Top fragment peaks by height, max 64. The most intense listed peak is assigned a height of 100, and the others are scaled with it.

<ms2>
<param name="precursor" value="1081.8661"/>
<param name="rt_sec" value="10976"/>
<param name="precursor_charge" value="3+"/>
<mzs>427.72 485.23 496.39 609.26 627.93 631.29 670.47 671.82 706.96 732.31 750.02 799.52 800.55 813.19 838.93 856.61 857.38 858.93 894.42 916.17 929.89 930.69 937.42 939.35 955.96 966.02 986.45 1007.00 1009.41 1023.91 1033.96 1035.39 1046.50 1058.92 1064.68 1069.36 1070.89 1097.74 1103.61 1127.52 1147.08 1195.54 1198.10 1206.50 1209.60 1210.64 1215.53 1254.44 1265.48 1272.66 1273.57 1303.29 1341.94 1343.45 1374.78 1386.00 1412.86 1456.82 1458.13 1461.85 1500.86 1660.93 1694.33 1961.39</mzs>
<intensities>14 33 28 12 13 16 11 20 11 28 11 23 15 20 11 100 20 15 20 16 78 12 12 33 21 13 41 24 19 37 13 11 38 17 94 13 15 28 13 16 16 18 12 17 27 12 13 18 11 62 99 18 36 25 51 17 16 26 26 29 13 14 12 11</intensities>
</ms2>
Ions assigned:
496.39: y4
609.26: y5 +L
799.52: y6 +W(kyn)
856.61: y7 +G
1215.53: y10 +EMV
1272.66: y11 +G
1386.00: y12 +L
1456.82: y13 +A
1303.29: y26^2
485.23: b3 +(tmt)-SPA
939.35: b9
1097.74: b11 +SA
1341.94: b13 +LM
1412.86: b14 +A
858.93: b17^2 +SC(cam)G
894.42: b18^2 +A
929.89: b19^2 +A
986.45: b20^2 +L
1374.78: b27^2
1070.89: b22-H2O^2
800.55: y6 13C
Candidate: (tmt)-SPAPGGGSVSALMASC(cam)GAALGEMVGW(kyn)LTYGR
Probability: 0.90
Competing matches: none
Calculated mass: 3242.5725 Da
Precursor mass error: +1.2 ppm
Share of listed intensity explained: 43%
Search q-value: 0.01
Protein: Formimidoyltransferase-cyclodeaminase (PAPYR_10839, A0ABQ8U6W1)
Residues: 348-378
Protein's organism: Paratrimastix pyriformis
Neutral mass: 3242.576 Da
Residues whose order the peaks leave open: S1-A3, P4-G5, G6-V9, S10-A11, L12-M13, S15-G17, E22-V24, T28-R31

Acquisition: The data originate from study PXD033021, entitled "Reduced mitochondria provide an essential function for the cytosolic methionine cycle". Sample from Paratrimastix pyriformis. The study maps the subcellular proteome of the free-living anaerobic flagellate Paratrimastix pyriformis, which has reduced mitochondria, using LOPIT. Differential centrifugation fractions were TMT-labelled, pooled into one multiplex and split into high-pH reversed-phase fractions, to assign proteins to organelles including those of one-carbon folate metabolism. Sample conditions: material: cells; tmt channels: differential centrifugation subcellular fractions (LOPIT). enzyme=trypsin. Spectra were recorded on Orbitrap Fusion using CID fragmentation. Fragment m/z values are accurate only to about 0.5.